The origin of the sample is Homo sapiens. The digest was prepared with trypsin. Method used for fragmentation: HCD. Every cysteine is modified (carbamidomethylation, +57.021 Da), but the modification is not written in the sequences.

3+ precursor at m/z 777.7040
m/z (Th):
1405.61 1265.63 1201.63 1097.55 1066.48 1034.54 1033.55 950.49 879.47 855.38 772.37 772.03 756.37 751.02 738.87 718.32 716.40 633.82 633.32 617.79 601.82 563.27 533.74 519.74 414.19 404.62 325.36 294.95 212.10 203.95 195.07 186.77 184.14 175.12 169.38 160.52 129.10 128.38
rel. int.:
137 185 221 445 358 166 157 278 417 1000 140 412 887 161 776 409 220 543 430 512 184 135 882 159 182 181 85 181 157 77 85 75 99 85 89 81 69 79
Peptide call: GPYREDHPNPAM[Oxidation]AYANEVKR
Chance of being right: 90%
Calculated monoisotopic mass: 2330.0862 Da
Mass error: +1.7 ppm
Organism: Homo sapiens
Observed mass: 2330.090 Da
Residues the ladder does not order: G1-D6, P8-N9, P10-A11, A15-K19
What each peak is:
- 175.12: y1
- 716.40: y6
- 879.47: y7
- 950.49: y8
- 1097.55: y9
- 1265.63: y11
- 633.32: y11(2+)
- 738.87: y13(2+)
- 718.32: b6
- 855.38: b7
- 1066.48: b9
- 533.74: b9(2+)
- 617.79: b11(2+)
- 1033.55: y9-CH4SO
- 1201.63: y11-CH4SO
- 756.37: parent-CH4SO(3+)
- 772.03: parent-NH3(3+)
- 212.10: int PN
- 633.82: y11(2+) M+1
- 1034.54: y9-CH4SO M+1